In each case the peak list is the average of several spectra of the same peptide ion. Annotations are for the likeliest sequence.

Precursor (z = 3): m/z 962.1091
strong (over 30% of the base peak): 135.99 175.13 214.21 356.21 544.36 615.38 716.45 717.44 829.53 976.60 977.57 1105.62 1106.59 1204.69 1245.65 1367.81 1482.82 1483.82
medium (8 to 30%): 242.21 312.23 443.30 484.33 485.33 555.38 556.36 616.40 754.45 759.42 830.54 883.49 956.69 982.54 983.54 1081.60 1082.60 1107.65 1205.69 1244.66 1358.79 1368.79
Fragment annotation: 135.99 is imm(Y), 175.13 is y1, 214.21 is a2, 242.21 is b2, 312.23 is y2, 356.21 is b3-17, 443.30 is y3, 484.33 is b4-18, 485.33 is b4-17, 544.36 is y4, 555.38 is b5-18, 556.36 is b5-17, 615.38 is y5, 616.40 is y5+i, 716.45 is y6, 717.44 is y6+i, 759.42 is b7 or b15^2, 829.53 is y7, 830.54 is y7+i, 956.69 is y17^2, 976.60 is y8, 977.57 is y8+i, 1105.62 is y9, 1106.59 is y9+i, 1204.69 is y10, 1205.69 is y10+i, 1367.81 is y11, 1368.79 is y11+i, 1482.82 is y12, 1483.82 is y12+i
Call: QLMEAADVDGN(deam)GSIDYVEFITATMHR - 99%
PTMs: deamidation on N11 | Chemical formula: C123H190N32O44S2 | Monoisotopic mass: 2883.3055 Da | Intensity explained: 85% | Cleavages seen: 14 of 25 | Source protein: Calcium-dependent protein kinase 2 (CPK2, P49101) | Order taken from the database: Q1-L2, M3-D9, G10-I14

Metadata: The sample analysed here came from Zea mays. Fragmented by HCD. Low-resolution MS/MS; allow 0.5 m/z on fragment masses.